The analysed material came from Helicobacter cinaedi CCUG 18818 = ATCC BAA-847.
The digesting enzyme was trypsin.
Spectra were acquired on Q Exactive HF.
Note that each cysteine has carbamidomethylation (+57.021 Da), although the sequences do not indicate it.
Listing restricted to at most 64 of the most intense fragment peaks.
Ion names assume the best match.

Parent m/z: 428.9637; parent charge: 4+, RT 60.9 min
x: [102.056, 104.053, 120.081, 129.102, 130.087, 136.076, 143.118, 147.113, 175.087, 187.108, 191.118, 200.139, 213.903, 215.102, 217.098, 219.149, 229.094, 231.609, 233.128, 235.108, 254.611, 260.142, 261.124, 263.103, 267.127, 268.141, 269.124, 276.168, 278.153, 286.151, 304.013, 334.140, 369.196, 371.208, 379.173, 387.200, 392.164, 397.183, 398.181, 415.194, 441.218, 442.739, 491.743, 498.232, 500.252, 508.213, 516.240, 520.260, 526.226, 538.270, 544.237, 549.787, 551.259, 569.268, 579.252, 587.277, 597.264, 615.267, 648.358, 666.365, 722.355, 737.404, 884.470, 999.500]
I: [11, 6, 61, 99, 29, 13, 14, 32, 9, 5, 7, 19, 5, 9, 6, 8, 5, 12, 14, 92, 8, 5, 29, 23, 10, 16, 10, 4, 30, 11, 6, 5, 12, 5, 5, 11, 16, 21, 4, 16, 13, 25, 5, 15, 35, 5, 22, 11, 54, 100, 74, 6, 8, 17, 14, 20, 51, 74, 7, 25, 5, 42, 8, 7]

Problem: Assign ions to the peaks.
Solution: y1 +K 147.113; y2 +M 278.153; y3 +Y 441.218; y4 +P 538.270; y5 +K 666.365; y6 +A 737.404; y7 +F 884.470; y7^2 442.739; y8 +D 999.500; y8^2 500.252; y9^2 +V 549.787; b2 +ER 286.151; b3 +E 415.194; b4 +E 544.237; y1-H2O 129.102; y1-NH3 130.087; y2-H2O 260.142; y2-NH3 261.124; y4-H2O 520.260; y8-NH3^2 491.743; b2-H2O 268.141; b2-NH3 269.124; b3-H2O 397.183; b4-H2O 526.226; b5-H2O 597.264; a1 102.056; a3 387.200; a4 516.240; internal VD-CO 187.108; internal AK 200.139; internal VD 215.102; internal DF-CO 235.108; internal DF 263.103; internal DFA 334.140; internal PYM 392.164; M immonium 104.053; F immonium 120.081; Y immonium 136.076

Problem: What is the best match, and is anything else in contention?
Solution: EREEAVDFAKPYMK
Reliability: 99%

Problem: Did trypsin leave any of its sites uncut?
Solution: n = 1; after R2.

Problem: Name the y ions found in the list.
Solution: y1, y2, y3, y4, y5, y6, y7, y8 and y9.

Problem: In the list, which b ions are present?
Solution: b2, b3 and b4.